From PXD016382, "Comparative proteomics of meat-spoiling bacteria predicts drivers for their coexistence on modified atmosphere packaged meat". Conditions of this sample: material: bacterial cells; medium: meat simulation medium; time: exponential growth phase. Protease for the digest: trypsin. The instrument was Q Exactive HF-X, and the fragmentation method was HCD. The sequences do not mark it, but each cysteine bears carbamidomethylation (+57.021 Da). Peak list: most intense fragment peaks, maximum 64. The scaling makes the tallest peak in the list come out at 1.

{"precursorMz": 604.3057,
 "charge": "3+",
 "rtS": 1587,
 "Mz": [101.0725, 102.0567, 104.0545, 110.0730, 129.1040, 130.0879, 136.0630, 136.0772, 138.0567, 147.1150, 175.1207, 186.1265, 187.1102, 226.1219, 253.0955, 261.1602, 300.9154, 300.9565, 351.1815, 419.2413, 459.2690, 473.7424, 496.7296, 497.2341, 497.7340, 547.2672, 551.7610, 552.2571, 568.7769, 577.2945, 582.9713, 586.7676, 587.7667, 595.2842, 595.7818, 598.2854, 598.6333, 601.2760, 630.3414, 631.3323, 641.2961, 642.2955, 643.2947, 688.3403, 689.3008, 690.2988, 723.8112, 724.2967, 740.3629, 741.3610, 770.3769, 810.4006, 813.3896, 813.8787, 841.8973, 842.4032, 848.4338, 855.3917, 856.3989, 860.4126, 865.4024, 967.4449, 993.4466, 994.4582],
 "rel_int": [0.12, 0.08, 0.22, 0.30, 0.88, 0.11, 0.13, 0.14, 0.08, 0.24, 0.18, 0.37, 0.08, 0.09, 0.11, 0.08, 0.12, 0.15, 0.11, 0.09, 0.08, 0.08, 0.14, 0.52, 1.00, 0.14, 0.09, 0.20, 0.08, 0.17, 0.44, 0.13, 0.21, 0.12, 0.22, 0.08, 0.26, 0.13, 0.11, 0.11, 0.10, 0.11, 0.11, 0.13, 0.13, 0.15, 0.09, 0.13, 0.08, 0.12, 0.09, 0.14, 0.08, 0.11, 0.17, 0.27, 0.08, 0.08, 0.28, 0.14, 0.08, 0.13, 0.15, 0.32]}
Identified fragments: 129.1040 y1-H2O+; 582.9713 p-CH4SO+++; 186.1265 b2+; 842.4032 y16++ M+1; 598.6333 p-NH3+++; 147.1150 y1+; 104.0545 imm. M; 841.8973 y16++; 136.0772 imm. Y; 688.3403 y13++; 130.0879 y1-NH3+; 865.4024 b9+; 598.2854 p-H2O+++; 473.7424 y8++; 813.3896 y15++; 261.1602 y2+; 102.0567 imm. E; 568.7769 b11++
Top hit: KGSYTGAAEDRPGLM(+15.99)NK
P(correct): 90%
Modifications: oxidation on M15; Precursor mass error: +15.1 ppm; Share of listed intensity explained: 34%; Bonds covered: 7 of 16; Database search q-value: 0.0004; Measured neutral mass: 1809.895 Da; Order not shown by the fragments: S3-Y4, T5-E9, D10-R11, P12-M15
Likely co-fragmented peptide: NVHDVSESYR, charge 2, m/z 603.29; its peaks: 175.1207 y1+; 351.1815 b3+; 641.2961 y5+; 740.3629 y6+; 855.3917 y7+